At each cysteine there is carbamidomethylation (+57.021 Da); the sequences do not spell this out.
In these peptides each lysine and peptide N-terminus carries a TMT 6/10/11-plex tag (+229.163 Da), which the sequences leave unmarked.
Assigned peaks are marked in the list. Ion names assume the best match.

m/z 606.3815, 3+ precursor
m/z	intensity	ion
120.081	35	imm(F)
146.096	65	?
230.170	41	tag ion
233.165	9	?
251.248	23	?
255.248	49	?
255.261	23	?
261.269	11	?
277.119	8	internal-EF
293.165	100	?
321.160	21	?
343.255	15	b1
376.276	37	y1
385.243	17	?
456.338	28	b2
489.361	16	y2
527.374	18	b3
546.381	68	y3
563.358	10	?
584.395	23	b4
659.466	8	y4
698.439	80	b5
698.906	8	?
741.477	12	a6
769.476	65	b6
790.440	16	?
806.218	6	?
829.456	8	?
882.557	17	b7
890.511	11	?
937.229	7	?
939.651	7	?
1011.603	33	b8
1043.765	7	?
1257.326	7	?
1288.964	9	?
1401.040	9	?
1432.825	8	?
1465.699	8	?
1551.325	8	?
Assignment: LLAGNALEFLGLK
Posterior probability: 99%
Mods: only the fixed ones; Molecular formula: C80[13C]8H147N17[15N]2O21; Monoisotopic mass: 1816.1228 Da; Explained intensity: 53%; Cleavages seen: 12 of 12; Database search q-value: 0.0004; Precursor neutral mass: 1816.123 Da; Order not shown by the fragments: none

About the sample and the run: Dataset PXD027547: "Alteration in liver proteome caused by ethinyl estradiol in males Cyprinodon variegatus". Taxon: Cyprinodon variegatus. Recorded for this sample: run type: fraction series; material: liver; sex: male; TMT mix: 5 ethinyl estradiol 100 ng/L pools and 5 solvent control (DMSO) pools; time: 7 days exposure. The proteins were cleaved with trypsin. These spectra were measured on LTQ Orbitrap Elite.